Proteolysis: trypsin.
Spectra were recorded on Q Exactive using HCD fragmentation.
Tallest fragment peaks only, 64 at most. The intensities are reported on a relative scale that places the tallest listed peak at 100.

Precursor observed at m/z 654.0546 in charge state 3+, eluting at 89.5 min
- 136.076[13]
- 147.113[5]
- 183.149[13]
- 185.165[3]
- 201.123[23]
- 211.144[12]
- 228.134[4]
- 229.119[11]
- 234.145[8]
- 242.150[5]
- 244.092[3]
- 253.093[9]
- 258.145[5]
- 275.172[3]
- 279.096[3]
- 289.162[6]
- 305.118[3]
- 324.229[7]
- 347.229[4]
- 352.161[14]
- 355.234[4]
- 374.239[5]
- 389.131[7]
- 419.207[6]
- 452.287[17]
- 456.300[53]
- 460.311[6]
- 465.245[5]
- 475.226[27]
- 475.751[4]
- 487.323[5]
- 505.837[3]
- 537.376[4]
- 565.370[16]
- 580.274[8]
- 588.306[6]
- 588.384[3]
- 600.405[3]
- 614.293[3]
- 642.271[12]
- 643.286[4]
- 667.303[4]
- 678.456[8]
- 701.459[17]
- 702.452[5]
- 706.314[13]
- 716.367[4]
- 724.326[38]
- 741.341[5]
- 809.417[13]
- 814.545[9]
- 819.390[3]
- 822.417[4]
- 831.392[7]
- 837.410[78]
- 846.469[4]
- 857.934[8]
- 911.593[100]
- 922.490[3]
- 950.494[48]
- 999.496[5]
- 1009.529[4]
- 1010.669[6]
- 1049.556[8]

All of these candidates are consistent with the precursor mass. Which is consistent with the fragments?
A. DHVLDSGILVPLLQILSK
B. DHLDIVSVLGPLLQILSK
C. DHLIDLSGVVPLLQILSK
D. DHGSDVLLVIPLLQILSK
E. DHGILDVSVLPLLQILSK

Option A, DHVLDSGILVPLLQILSK. Looking at matched b and y ions, we get 21 for A, 10 for B, 14 for C, 13 for D and 12 for E.

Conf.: 99%
Peak annotations: 147.11 (y1+), 183.15 (int. PL-CO), 201.12 (int. LS), 211.14 (int. PL), 229.12 (int. LD), 234.15 (y2+), 242.15 (int. LQ), 253.09 (b2+), 258.15 (int. SGI), 324.23 (int. PLL), 347.23 (y3+), 352.16 (b3+), 355.23 (int. LLQ), 419.21 (b8++), 452.29 (int. PLLQ), 456.30 (y8++), 460.31 (y4+), 465.25 (b4+), 475.75 (b9++), 505.84 (y9++), 565.37 (int. PLLQI), 580.27 (b5+), 667.30 (b6+), 678.46 (int. PLLQIL), 701.46 (y6+), 706.31 (b7-H2O+), 724.33 (b7+), 809.42 (a8+), 814.55 (y7+), 837.41 (b8+), 911.59 (y8+), 950.49 (b9+), 1010.67 (y9+), 1049.56 (b10+)